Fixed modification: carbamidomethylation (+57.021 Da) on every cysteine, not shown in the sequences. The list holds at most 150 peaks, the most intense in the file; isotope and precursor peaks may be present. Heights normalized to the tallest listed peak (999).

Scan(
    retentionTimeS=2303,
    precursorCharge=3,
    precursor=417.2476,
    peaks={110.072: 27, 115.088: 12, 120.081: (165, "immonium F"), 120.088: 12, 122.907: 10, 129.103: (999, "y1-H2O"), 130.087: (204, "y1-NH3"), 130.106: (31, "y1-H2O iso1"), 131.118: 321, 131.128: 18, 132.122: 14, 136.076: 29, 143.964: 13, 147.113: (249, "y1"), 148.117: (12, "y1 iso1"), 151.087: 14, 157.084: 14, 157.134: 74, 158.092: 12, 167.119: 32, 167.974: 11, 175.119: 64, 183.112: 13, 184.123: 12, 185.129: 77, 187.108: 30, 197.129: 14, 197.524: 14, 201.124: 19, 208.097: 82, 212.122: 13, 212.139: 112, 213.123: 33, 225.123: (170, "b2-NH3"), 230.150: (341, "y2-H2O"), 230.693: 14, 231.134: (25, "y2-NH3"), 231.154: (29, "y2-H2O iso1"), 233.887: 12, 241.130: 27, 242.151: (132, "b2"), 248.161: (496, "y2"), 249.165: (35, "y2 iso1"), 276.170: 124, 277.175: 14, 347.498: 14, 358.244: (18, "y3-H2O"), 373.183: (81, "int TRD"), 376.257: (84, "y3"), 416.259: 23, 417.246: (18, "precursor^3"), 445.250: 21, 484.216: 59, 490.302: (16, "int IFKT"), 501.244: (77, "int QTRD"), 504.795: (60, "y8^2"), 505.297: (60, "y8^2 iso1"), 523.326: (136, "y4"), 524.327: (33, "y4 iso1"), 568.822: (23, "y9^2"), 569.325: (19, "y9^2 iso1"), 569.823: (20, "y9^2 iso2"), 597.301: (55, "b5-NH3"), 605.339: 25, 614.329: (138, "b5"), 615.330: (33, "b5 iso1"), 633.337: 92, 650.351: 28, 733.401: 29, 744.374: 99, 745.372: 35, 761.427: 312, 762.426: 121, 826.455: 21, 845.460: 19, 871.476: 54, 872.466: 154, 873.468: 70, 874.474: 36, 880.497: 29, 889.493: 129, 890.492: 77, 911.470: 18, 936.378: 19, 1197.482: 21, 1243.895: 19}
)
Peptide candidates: {"LQTRDIFKTK": "99%"}
PTMs: none
Formula: C56H96N16O16
Precursor mass error: +1.6 ppm
Source protein: Hexokinase-3 (HK3, P52790)
Species: Homo sapiens
Observed mass: 1248.721 Da

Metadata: Organism(s): Homo sapiens. For digestion, trypsin was used. Fragmented using HCD.